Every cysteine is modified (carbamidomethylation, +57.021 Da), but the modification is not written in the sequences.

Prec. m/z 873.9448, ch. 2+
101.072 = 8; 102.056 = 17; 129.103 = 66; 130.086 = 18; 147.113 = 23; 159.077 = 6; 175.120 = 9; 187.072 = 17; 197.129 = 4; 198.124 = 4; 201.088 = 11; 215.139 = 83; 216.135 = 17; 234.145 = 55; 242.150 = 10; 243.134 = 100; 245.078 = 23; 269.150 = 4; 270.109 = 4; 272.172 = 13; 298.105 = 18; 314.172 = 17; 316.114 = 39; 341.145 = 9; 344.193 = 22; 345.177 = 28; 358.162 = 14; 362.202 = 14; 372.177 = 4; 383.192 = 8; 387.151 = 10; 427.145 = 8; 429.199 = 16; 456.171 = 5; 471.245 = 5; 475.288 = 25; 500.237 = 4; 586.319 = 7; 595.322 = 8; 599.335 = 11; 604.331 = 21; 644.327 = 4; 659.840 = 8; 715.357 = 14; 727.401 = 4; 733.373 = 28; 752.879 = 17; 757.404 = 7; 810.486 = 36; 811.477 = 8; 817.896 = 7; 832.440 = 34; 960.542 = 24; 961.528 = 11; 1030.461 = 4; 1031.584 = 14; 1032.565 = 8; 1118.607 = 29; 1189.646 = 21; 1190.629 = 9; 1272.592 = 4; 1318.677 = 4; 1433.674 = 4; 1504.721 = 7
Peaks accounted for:
y1: 147.113
y2: 234.145
y3: 362.202
y4: 475.288
y5: 604.331
y6: 733.373
y7: 832.440
y8: 960.542
y9: 1031.584
y10: 1118.607
y11: 1189.646
y11^2: 595.322
y12: 1318.677
y12^2: 659.840
y14^2: 752.879
b2: 243.134
b3: 314.172
b4: 429.199
b12: 1272.592
y1-18: 129.103
y1-17: 130.086
y2-18: 216.135
y3-18: 344.193
y3-17: 345.177
y5-18: 586.319
y6-18: 715.357
a2: 215.139
int(AS): 159.077
int(AD): 187.072
int(EA): 201.088
int(LQ): 242.150
int(DE): 245.078
int(EAD-18): 298.105
int(EAD): 316.114
int(VEE): 358.162
int(EEL): 372.177
int(ADEA): 387.151
int(VEEL): 471.245
int(EELQ): 500.237
Q immonium: 101.072
E immonium: 102.056
Possible identities:
- LEADEASAKVEELQSK [99%]
Elemental formula: C73H123N19O30
Precursor error: +3.8 ppm
Share of listed intensity explained: 83%
Bonds covered: 14 of 15
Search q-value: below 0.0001
Protein: Tropomyosin (tpm, V5ILA3)
Location: 13-28
Species: Neurospora crassa
Measured neutral mass: 1745.875 Da

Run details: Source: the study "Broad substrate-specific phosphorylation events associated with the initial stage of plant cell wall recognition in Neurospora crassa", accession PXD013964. Source species: Neurospora crassa. Proteins were proteolysed with trypsin. Tandem mass spectra were obtained on Q Exactive.